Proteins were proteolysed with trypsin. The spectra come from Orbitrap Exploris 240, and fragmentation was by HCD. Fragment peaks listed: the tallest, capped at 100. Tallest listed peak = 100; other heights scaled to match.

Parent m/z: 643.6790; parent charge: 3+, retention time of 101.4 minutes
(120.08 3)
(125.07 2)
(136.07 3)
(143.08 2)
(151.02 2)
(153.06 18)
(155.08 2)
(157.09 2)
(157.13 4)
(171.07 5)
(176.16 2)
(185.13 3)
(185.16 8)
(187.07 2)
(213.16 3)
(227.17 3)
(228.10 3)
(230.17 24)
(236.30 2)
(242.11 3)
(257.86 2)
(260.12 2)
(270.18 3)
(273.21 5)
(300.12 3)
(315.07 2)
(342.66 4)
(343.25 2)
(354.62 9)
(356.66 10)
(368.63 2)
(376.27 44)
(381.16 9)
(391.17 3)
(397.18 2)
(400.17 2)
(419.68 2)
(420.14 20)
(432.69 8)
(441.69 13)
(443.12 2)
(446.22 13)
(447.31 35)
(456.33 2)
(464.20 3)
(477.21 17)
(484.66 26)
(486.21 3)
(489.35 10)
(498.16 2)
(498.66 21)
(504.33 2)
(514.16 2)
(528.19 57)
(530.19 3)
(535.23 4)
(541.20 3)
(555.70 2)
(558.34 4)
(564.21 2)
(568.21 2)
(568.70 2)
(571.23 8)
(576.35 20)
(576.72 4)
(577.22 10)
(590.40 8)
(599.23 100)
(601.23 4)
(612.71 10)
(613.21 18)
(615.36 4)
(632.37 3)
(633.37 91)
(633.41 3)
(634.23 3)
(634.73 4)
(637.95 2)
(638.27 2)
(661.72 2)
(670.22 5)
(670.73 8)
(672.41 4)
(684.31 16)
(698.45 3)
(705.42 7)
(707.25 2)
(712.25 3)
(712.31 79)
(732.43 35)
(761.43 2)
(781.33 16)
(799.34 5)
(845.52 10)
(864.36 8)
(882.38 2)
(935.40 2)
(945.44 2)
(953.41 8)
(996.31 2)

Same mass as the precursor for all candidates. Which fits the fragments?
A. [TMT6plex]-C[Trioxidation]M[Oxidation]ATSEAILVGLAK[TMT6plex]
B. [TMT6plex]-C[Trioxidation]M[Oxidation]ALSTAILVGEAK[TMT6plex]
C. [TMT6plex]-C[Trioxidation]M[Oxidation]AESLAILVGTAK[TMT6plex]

Final answer: B, [TMT6plex]-C[Trioxidation]M[Oxidation]ALSTAILVGEAK[TMT6plex]. The number of matched b and y ions is 5 for A, 11 for B and 5 for C.

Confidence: probable
Fragment assignments: 157.09 = VG internal, 157.13 = AL-CO internal, 185.13 = AL internal, 185.16 = LV-CO internal, 187.07 = GE internal, 213.16 = LV internal, 227.17 = IL internal, 230.17 = tag ion, 242.11 = STA-H2O internal, 260.12 = STA internal, 270.18 = LVG internal, 376.27 = y1, 381.16 = b1, 447.31 = y2, 464.20 = b2-CH4SO, 528.19 = b2, 535.23 = b3-CH4SO, 558.34 = y3-H2O, 571.23 = a3, 576.35 = y3, 599.23 = b3, 615.36 = y4-H2O, 633.37 = y4, 684.31 = a4, 712.31 = b4, 732.43 = y5, 781.33 = b5-H2O, 799.34 = b5, 845.52 = y6, 882.38 = b6-H2O, 953.41 = b7-H2O